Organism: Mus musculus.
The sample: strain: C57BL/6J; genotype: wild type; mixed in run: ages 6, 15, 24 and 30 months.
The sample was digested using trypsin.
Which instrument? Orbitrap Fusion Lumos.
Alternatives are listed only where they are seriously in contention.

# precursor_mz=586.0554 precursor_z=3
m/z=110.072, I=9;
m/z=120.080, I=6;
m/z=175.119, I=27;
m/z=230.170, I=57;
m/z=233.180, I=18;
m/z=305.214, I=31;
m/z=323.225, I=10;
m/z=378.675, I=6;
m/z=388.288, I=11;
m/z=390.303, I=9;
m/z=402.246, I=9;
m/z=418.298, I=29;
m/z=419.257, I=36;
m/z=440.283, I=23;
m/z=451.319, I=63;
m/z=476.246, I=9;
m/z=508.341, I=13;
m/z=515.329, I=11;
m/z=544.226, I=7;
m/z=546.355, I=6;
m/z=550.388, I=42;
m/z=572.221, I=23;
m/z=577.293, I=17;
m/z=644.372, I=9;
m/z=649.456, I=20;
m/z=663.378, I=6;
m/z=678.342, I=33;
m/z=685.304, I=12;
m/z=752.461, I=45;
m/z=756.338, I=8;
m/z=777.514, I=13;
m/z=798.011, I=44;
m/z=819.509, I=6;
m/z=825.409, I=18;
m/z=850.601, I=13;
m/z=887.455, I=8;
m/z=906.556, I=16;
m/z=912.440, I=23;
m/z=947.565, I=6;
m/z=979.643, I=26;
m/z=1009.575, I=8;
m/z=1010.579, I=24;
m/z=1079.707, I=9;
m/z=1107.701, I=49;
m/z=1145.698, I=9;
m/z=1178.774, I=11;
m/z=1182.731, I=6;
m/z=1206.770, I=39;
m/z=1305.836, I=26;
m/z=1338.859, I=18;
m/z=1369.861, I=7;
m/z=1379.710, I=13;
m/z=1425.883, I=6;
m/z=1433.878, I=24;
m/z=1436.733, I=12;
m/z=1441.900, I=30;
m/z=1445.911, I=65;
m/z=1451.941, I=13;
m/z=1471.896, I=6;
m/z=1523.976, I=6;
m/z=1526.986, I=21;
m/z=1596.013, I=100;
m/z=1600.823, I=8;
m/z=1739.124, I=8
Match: (tmtpro)-LK(tmtpro)EQVVK(tmtpro)
Assignment confidence: 0.99
Modified residues: a TMTpro tag on the N-terminus, a TMTpro tag on K2 and a TMTpro tag on K7; Chemical formula: C62[13C]21H145N13[15N]6O20; Theoretical neutral mass: 1755.1440 Da; Intensity explained: 32%; Backbone bonds with an ion: 6 of 6; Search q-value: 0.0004; Order not shown by the fragments: none
Annotated peaks:
y1 451.319
y2 550.388
y3 649.456
y4 777.514
y5 906.556
y6 1338.859
b1 418.298
b2 850.601
b3 979.643
b4 1107.701
b5 1206.770
b6 1305.836
a1 390.303
a4 1079.707
a5 1178.774
intact tag 305.214